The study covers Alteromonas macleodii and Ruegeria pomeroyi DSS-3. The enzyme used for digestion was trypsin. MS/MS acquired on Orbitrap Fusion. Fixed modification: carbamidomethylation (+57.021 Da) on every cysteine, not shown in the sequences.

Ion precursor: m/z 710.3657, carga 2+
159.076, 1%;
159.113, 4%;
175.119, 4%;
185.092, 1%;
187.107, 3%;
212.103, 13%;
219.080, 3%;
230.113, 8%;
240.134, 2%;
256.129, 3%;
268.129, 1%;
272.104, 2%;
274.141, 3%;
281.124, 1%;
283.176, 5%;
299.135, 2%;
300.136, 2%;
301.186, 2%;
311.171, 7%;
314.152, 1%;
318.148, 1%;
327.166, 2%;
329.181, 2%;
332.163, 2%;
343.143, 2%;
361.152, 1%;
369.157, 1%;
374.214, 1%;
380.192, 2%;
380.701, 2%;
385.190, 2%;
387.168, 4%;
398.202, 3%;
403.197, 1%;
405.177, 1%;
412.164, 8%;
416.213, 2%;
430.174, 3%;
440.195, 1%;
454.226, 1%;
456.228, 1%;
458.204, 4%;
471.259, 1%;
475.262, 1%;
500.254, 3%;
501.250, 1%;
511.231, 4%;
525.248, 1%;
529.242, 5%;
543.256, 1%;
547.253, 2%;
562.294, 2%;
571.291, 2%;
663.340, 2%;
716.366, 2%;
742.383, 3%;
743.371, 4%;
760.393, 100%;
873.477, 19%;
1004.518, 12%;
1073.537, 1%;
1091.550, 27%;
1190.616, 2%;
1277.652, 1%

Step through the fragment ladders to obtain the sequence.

Precursor m/z 710.3657, charge 2+, neutral mass 1418.717 Da.

Reading from the C-terminal end, the y series starts at water plus a proton (19.018):
y1 175.119: +156.101 = R
y? 374.214: +199.095 = a gap, perhaps A + Q
y? 475.262: +101.048 = T
y? 562.294: +87.032 = S
y? 663.340: +101.046 = T
y? 760.393: +97.053 = P
y? 873.477: +113.084 = L/I
y? 1004.518: +131.041 = M
y? 1091.550: +87.032 = S
y? 1190.616: +99.066 = V
y? 1277.652: +87.036 = S
Going from the last y ion to the whole peptide (MH+): 142.07 = maybe A + A

b series, read from the N-terminus, beginning at a proton (1.007):
b? 230.113: +229.106 = a gap, perhaps Q + T
b? 329.181: +99.068 = V
b? 416.213: +87.032 = S
b? 547.253: +131.040 = M

Sequence with mass gaps: [142.07]SVSMLPTST[199.095]R. Any L could be I.

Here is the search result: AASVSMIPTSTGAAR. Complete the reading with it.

Gap 142.07 -> AA (142.074)
Gap 199.095 -> GAA (199.096)
Total: 1418.719 Da calculated, 1418.717 Da from the precursor.

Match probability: 0.99
Annotation: y8+ = 760.393 | y11+ = 1091.550 | y9+ = 873.477 | b3-H2O+ = 212.103 | y10+ = 1004.518 | b3+ = 230.113 | b4-H2O+ = 311.171 | b6-H2O+ = 529.242 | y8-NH3+ = 743.371 | y1+ = 175.119 | int(SV-CO) = 159.113 | int(SVS-H2O) = 256.129 | y8-H2O+ = 742.383 | int(SM) = 219.080 | int(SVS) = 274.141 | int(SV) = 187.107 | b5-H2O+ = 398.202 | y7+ = 663.340 | int(VSM-H2O) = 300.136 | b4+ = 329.181 | a4+ = 301.186 | int(SMI) = 332.163 | b5+ = 416.213 | y6+ = 562.294 | y12+ = 1190.616 | b6+ = 547.253 | y8++ = 380.701 | y5+ = 475.262 | y11-H2O+ = 1073.537 | y13+ = 1277.652 | y4+ = 374.214 | int(AS) = 159.076 | int(VSM) = 318.148 | int(SVSM) = 405.177 | int(SMI-H2O) = 314.152